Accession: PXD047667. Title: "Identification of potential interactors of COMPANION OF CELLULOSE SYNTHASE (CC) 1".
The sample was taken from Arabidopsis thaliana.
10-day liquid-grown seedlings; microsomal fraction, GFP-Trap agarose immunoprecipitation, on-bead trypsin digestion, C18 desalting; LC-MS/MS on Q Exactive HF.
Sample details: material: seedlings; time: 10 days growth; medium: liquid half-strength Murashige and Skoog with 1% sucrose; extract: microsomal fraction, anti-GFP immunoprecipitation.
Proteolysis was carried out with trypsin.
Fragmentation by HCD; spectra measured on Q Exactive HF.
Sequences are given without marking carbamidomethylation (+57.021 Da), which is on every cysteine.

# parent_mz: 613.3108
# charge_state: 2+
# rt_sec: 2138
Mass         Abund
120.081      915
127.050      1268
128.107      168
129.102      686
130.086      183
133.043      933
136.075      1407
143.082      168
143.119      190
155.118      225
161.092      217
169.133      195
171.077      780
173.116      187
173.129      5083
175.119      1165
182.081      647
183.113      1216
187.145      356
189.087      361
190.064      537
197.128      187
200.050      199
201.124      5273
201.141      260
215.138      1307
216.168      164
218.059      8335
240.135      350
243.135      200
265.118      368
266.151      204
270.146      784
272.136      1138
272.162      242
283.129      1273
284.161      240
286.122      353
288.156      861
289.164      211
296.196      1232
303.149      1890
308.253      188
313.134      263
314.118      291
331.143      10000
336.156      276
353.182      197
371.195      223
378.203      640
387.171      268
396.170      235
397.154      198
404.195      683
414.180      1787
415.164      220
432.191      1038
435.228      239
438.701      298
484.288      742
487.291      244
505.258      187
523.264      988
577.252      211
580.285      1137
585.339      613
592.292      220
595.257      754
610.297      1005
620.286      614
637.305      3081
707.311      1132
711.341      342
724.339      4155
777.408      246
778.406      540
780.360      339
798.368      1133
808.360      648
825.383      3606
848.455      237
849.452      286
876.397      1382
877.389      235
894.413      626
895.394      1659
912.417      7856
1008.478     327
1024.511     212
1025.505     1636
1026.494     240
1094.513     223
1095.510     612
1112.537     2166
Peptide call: ISISTSGGSFRN (0.99)
Elemental formula: C51H84N16O19; Calculated mass: 1224.6099 Da; Bond coverage: 9 of 11; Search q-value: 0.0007; Protein's organism: Homo sapiens; Measured neutral mass: 1224.607 Da; Residues whose order the peaks leave open: S9-F10, R11-N12
Fragment matches: 912.417 is y9 | 201.124 is b2 | 173.129 is a2 | 724.339 is y7 | 825.383 is y8 | 637.305 is y6 | 1112.537 is y11 | 895.394 is y9-NH3 | 1025.505 is y10 | 296.196 is b3-H2O | 183.113 is b2-H2O | 272.136 is y2-NH3 | 580.285 is y5 | 707.311 is y7-NH3 | 523.264 is y4 | 120.081 is imm(F) | 288.156 is internal SIS | 270.146 is internal SIS-H2O | 171.077 is internal ST-H2O | 404.195 is y8-H2O++ | 808.360 is y8-NH3 | 894.413 is y9-H2O | 620.286 is y6-NH3 | 1095.510 is y11-NH3 | 189.087 is internal ST | 1008.478 is y10-NH3 | 1094.513 is y11-H2O | 161.092 is internal ST-CO | 289.164 is y2 | 505.258 is y4-H2O